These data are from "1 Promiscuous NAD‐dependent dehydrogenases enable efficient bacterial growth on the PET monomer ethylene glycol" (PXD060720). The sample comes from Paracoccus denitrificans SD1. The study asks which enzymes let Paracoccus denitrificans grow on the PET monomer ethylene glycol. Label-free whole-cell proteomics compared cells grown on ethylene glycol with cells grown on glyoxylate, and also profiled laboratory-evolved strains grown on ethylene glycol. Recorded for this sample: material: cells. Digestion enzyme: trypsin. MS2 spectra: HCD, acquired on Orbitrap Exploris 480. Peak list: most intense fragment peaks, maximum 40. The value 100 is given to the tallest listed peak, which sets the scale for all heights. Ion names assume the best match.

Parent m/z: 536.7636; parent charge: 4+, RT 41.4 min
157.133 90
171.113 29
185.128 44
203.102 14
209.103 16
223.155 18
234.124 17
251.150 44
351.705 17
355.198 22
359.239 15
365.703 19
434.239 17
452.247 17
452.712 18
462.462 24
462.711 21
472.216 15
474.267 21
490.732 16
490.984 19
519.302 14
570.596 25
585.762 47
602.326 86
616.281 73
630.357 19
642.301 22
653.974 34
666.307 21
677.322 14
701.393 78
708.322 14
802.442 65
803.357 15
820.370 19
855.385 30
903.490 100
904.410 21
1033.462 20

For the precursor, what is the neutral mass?
2143.025 Da. Working: subtract the proton mass 1.00728 from the m/z, then multiply by 4.

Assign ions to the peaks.
157.13  a2
185.13  b2
209.10  int HA
223.16  int LH-CO
251.15  int LH
365.70  b7(2+)
452.71  y7(2+)
462.46  y15(4+)
462.71  y15(4+) iso1
472.22  y11(3+)
490.73  y16(4+)
490.98  y16(4+) iso1
570.60  y14(3+)
585.76  y9(2+)
616.28  y15(3+)
642.30  y10(2+)
653.97  y16(3+)
666.31  y5
803.36  y6
855.39  y14(2+)
904.41  y7
1033.46  y8

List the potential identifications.
ALLHASHMLHETHENFEK
Estimated confidence: near certain, 99%
Looks chimeric with: GITTVQDALR [z=2] - b2 171.11, y3 359.24, y4 474.27, y5 602.33, y6 701.39, y7 802.44, y8 903.49